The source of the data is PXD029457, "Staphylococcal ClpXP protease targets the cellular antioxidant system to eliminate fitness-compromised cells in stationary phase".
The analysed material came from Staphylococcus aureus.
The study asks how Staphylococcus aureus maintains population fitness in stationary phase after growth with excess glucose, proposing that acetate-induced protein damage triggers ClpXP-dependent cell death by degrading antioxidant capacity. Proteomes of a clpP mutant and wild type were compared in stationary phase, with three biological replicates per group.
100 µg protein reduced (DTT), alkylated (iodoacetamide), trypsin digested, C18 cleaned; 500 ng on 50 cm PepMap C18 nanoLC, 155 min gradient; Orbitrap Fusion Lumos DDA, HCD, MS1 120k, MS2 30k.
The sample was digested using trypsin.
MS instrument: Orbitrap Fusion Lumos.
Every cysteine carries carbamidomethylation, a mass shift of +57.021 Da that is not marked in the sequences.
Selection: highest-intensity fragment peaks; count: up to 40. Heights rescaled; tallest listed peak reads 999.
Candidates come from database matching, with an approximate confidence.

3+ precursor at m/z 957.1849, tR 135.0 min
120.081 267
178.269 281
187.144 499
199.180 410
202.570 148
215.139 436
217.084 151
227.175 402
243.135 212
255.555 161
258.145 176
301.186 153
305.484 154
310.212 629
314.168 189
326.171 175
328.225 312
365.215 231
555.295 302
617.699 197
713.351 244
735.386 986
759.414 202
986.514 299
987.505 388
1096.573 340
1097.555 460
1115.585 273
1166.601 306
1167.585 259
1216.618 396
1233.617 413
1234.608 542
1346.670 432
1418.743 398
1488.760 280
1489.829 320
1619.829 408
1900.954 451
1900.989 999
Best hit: ILTIEASGIAPAIMAALHFDVPCLFAK, fairly high, 90%
Modifications: only the fixed ones
Molecular formula: C133H213N31O35S2
Error: +1.6 ppm
Share of listed intensity explained: 55%
Protein: Xanthine phosphoribosyltransferase (xpt, Q99WJ1)
Residues the ladder does not order: I4-I9, P11-I13, H18-V21, P22-L24, F25-K27
Identified fragments:
120.081 267 imm(F)
178.269 281 unknown
187.144 499 internal-LT-CO
199.180 410 a2
202.570 148 unknown
215.139 436 internal-LT
217.084 151 unknown
227.175 402 b2
243.135 212 internal-IE
255.555 161 unknown
258.145 176 internal-SGI
301.186 153 unknown
305.484 154 unknown
310.212 629 b3-H2O
314.168 189 unknown
326.171 175 unknown
328.225 312 b3
365.215 231 y3
555.295 302 internal-PAIMAA
617.699 197 unknown
713.351 244 unknown
735.386 986 y6
759.414 202 unknown
986.514 299 y18++
987.505 388 unknown
1096.573 340 unknown
1097.555 460 unknown
1115.585 273 unknown
1166.601 306 unknown
1167.585 259 unknown
1216.618 396 unknown
1233.617 413 y10
1234.608 542 unknown
1346.670 432 y11
1418.743 398 unknown
1488.760 280 y13
1489.829 320 unknown
1619.829 408 y14
1900.954 451 unknown
1900.989 999 y17